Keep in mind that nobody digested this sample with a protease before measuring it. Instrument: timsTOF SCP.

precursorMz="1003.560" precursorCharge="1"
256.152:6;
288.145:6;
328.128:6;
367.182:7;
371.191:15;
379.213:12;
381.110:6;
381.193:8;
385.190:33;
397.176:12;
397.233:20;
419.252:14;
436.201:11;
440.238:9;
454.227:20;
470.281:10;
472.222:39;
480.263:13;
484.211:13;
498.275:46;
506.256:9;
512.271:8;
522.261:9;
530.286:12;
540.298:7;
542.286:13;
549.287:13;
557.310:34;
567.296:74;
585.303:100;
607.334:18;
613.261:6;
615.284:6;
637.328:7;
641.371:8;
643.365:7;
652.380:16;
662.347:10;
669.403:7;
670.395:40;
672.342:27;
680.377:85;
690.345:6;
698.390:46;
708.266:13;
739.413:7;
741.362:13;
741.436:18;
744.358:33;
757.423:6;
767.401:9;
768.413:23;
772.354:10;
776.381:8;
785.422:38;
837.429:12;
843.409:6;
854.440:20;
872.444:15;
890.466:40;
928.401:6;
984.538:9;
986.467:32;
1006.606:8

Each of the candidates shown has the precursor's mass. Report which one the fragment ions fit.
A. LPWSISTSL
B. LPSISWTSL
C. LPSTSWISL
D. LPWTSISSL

LPWTSISSL, labeled D.

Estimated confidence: very high, 99%
Explained peaks:
* 367.182 = int. PWT-H2O
* 385.190 = int. PWT
* 419.252 = y4
* 470.281 = a4
* 472.222 = int. PWTS
* 480.263 = b4-H2O
* 498.275 = b4
* 557.310 = a5
* 567.296 = b5-H2O
* 585.303 = b5
* 607.334 = y6
* 670.395 = a6
* 672.342 = int. PWTSIS
* 680.377 = b6-H2O
* 698.390 = b6
* 757.423 = a7
* 767.401 = b7-H2O
* 785.422 = b7
* 854.440 = b8-H2O
* 872.444 = b8
* 890.466 = y8